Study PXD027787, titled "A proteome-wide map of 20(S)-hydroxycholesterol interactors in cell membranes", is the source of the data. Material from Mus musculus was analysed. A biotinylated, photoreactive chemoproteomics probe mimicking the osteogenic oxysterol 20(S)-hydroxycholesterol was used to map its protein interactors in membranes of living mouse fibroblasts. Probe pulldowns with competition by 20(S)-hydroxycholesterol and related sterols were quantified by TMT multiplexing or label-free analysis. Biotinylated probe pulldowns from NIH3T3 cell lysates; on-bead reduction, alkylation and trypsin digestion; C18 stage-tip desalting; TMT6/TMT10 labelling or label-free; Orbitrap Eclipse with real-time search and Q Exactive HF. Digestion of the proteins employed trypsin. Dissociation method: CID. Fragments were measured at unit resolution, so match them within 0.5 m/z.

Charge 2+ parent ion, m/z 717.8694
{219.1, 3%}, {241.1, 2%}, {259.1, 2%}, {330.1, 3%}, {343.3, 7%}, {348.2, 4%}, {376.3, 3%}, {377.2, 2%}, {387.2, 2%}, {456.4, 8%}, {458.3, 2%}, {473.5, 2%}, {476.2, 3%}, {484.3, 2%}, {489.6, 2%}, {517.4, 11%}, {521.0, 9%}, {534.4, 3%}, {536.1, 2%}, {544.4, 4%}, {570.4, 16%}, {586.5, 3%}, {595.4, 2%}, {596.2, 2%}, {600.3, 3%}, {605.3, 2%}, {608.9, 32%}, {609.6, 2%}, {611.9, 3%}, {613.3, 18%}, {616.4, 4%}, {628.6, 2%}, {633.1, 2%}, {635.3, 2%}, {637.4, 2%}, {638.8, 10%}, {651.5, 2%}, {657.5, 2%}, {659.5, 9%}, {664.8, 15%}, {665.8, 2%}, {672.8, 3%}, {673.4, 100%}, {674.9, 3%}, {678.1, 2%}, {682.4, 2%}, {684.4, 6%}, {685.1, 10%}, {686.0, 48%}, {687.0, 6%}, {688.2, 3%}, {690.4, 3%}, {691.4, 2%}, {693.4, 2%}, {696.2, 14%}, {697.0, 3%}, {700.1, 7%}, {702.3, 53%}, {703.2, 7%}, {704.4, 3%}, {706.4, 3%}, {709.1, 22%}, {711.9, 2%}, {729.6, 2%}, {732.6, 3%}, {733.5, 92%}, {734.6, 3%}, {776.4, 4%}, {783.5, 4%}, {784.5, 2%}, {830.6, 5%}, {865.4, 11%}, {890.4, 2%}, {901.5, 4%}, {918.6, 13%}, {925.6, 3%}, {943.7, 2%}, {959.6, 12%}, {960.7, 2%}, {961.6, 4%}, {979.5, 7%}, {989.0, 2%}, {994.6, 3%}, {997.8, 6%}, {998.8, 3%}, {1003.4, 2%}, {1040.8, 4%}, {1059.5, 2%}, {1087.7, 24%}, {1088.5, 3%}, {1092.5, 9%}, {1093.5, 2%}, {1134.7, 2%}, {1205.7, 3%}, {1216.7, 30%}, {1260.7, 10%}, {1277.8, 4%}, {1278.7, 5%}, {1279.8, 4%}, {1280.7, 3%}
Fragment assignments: b(4) = 733.5; y(6) = 702.3; b(8) = 1216.7; b(7) = 1087.7; p-H2O²⁺ = 709.1; b(3) = 570.4; b(6) = 959.6; y(7) = 865.4; y(9) = 1092.5; b(2) = 456.4; y(6)+i = 703.2; b(1) = 343.3; y(8) = 979.5; y(6)-H2O = 684.4; b(5) = 830.6; y(3) = 348.2; b(4)+i = 734.6; y(3)-H2O = 330.1; y(2) = 219.1; y(4) = 476.2; b(7)+i = 1088.5; y(9)+i = 1093.5; y(5) = 605.3; b(6)+i = 960.7
Peptide call: [TMT6plex]-ILNYPEQEEA [0.99]
Mods: a TMT 6/10/11-plex tag on the N-terminus
Molecular formula: C61[13C]4H100N13[15N]O22
Theoretical neutral mass: 1433.7241 Da
Precursor mass error: +0.1 ppm
Share of listed intensity explained: 41%
Bond coverage: 8 of 9
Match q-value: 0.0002
Protein's organism: Mus musculus
Observed mass: 1433.724 Da
Order not fixed by the main ion series: E9-A10